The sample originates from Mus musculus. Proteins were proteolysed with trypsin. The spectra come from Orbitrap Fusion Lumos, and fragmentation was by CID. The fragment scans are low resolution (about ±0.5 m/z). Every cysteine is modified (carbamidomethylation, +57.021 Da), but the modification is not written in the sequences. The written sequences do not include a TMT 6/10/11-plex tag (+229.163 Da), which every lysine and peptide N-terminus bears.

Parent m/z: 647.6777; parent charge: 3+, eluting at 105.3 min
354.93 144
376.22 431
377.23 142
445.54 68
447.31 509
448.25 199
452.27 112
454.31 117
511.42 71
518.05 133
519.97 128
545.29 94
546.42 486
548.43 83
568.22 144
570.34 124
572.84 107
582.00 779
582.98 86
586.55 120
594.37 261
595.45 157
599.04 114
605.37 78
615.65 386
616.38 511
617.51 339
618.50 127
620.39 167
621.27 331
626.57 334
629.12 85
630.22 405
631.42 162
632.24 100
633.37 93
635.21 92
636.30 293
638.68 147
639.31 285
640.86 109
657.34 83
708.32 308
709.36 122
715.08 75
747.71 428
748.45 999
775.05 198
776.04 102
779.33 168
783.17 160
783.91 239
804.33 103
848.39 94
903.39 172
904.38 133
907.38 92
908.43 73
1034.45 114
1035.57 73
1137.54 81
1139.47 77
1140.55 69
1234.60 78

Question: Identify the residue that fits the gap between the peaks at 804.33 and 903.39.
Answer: Here the gap is 99.06, a match for valine (V) with its residue mass of 99.07.

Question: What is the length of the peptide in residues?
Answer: 15 amino acid residues.

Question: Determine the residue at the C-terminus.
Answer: That is lysine (K).

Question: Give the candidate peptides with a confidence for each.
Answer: DTVTTGVMGAANM(+15.99)AK [near certain, 99%]

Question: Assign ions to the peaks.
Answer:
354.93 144 y4++
376.22 431 y1
377.23 142 y1 isotope
445.54 68 unassigned
447.31 509 y2
448.25 199 y2 isotope
452.27 112 b7++
454.31 117 y7++
511.42 71 unassigned
518.05 133 b8++
519.97 128 y8++
545.29 94 b3
546.42 486 b9++
548.43 83 unassigned
568.22 144 unassigned
570.34 124 unassigned
572.84 107 b10-H2O++
582.00 779 b10++
582.98 86 unassigned
586.55 120 unassigned
594.37 261 y3
595.45 157 unassigned
599.04 114 unassigned
605.37 78 unassigned
615.65 386 unassigned
616.38 511 unassigned
617.51 339 unassigned
618.50 127 unassigned
620.39 167 unassigned
621.27 331 unassigned
626.57 334 unassigned
629.12 85 unassigned
630.22 405 unassigned
631.42 162 unassigned
632.24 100 unassigned
633.37 93 unassigned
635.21 92 unassigned
636.30 293 unassigned
638.68 147 unassigned
639.31 285 unassigned
640.86 109 unassigned
657.34 83 unassigned
708.32 308 y4
709.36 122 y4 isotope
715.08 75 unassigned
747.71 428 b13++
748.45 999 y13++
775.05 198 unassigned
776.04 102 unassigned
779.33 168 y5
783.17 160 unassigned
783.91 239 unassigned
804.33 103 b6
848.39 94 unassigned
903.39 172 b7
904.38 133 unassigned
907.38 92 y7
908.43 73 unassigned
1034.45 114 b8
1035.57 73 b8 isotope
1137.54 81 y9
1139.47 77 unassigned
1140.55 69 unassigned
1234.60 78 unassigned

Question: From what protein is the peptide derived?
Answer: Perilipin-4 (Plin4, O88492), residues 165 to 179.

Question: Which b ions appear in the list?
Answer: b3, b6, b7, b8, b9, b10 and b13.

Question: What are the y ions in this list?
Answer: y1, y2, y3, y4, y5, y7, y8, y9 and y13.